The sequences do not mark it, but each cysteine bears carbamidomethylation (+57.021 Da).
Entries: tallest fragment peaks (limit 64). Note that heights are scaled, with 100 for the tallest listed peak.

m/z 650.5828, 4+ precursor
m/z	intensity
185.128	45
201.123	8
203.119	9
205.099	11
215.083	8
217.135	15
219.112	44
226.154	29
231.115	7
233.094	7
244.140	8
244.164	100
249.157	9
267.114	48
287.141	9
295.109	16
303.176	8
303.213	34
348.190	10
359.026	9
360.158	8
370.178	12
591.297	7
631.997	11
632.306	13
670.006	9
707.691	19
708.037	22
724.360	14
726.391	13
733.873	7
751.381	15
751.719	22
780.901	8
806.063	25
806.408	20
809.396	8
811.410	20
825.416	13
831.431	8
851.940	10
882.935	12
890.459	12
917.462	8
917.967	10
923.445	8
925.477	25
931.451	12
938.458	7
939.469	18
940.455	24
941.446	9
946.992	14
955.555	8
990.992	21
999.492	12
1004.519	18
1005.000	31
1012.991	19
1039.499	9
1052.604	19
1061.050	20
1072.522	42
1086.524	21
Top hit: ALYMLDLAIEREPTRGESYFPK [0.90]
Elemental formula: C118H183N29O35S | Precursor error: -5.0 ppm | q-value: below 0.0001 | Protein: Uncharacterized protein (NITMOv2_3773, A0A0K2GH35) | Position in protein: 129-150 | Protein's organism: Nitrospira moscoviensis
Peak identities:
185.128: b2
226.154: y2-18
244.164: y2
348.190: b3
360.158: int. MLD
591.297: y10(2+)
670.006: y17(3+)
733.873: y12(2+)
751.381: y19(3+)
751.719: y19(3+) M+1
946.992: y16(2+)
1061.050: y18(2+)

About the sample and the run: The sample originates from Nitrospira moscoviensis. Sample conditions: run type: fraction series; strain: M-1; genome: NZ_CP011801.1; material: cells; medium: NOB mineral salts medium with nitrite; setting: membrane bioreactor, steady state; extract: soluble protein fraction, high pH reversed-phase fractionated; fraction: high pH fraction 6. The proteins had been digested by trypsin. Analysis was carried out on Q Exactive.